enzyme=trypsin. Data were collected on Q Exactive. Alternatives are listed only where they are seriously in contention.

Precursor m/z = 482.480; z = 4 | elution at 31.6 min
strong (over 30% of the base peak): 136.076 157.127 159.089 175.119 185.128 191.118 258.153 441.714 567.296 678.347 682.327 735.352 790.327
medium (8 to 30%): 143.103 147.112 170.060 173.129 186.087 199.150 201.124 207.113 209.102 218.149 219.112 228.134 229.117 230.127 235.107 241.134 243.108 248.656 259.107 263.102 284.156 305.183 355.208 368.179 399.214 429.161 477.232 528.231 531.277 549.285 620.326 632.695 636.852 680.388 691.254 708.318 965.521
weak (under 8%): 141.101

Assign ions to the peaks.
y_1+ (147.112); y_2-NH3+ (201.124); y_2+ (218.149); b_3+ (284.156); y_3+ (355.208); y_7++ (368.179); internal PSED (429.161); y_8++ (441.714); y_9++ (477.232); b_5+ (528.231); y_5+ (549.285); y_6+ (620.326); internal PSEDFD (691.254); y_7+ (735.352); b_7+ (790.327)

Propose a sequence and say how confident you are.
VPSEDFDLAAFN[Deamidated]AGHHAK [secure]

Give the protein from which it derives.
Alpha-1,4 glucan phosphorylase (GSMUA_145150.1, A0A804IYT3, Musa acuminata), residues 308 to 325.

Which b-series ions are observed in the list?
b3, b5 and b7.

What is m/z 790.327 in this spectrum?
That peak, m/z 790.327, is b_7+: the first 7 residues (VPSEDFD), charge 1+.